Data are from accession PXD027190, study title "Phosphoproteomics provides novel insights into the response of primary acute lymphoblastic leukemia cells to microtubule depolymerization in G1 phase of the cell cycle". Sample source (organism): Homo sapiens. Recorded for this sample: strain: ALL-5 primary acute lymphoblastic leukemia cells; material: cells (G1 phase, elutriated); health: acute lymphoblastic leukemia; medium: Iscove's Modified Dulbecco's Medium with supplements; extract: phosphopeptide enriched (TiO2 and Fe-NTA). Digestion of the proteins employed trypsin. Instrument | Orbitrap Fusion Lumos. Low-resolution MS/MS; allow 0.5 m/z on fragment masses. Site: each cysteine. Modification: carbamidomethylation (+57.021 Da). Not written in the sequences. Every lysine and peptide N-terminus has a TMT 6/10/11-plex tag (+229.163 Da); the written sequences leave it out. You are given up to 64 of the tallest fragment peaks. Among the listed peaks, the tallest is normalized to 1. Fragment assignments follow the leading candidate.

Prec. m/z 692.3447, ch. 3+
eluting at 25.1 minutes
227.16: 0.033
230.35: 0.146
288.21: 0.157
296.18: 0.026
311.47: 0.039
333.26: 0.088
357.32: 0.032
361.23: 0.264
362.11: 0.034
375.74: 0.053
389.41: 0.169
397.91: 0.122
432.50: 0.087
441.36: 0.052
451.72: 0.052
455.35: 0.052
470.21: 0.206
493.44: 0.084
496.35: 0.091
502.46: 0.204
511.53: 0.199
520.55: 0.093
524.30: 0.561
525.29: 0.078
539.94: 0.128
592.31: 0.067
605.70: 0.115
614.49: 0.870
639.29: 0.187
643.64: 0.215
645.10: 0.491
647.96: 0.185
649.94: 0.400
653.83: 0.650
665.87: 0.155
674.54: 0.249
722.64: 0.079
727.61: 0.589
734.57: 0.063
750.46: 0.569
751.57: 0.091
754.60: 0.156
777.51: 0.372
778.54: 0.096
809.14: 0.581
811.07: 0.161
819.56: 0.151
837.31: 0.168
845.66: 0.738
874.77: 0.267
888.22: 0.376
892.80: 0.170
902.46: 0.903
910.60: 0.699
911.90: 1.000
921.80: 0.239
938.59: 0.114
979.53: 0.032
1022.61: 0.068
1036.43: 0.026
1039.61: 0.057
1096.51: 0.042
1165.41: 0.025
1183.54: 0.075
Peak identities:
  288.21 y2
  455.35 y3
  979.53 y8
  1036.43 y9
  361.23 b1
  524.30 b2
  750.46 b4
  837.31 b5
  1096.51 b8
  1183.54 b9
  592.31 b9++
  754.60 b12++
  811.07 b13++
  357.32 y3-H3PO4
  397.91 y7-H3PO4++
  441.36 y8-H3PO4++
  614.49 y12-H3PO4++
  809.14 y15-H3PO4++
  819.56 b5-H2O
  845.66 b14-H3PO4++
  902.46 b15-H3PO4++
  333.26 a1
  496.35 a2
  520.55 y10-H3PO4++ or b7++
  539.94 b8-H2O++ or y15-H3PO4+++
  727.61 y14-H3PO4++ or y13++
  938.59 b6 or y9-H3PO4
  362.11 b1 isotope
  525.29 b2 isotope
  751.57 b4 isotope
Hits: {"MYPESTTGSPARLS[+79.9663]LR": "99%"}
Calculated monoisotopic mass: 2074.0121 Da | Error: +0.1 ppm | Explained intensity: 49% | Bond coverage: 10 of 15 | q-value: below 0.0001 | Taxon: Homo sapiens | Observed mass: 2074.012 Da | Stretches of unproven order: P3-E4, P10-R12, L15-R16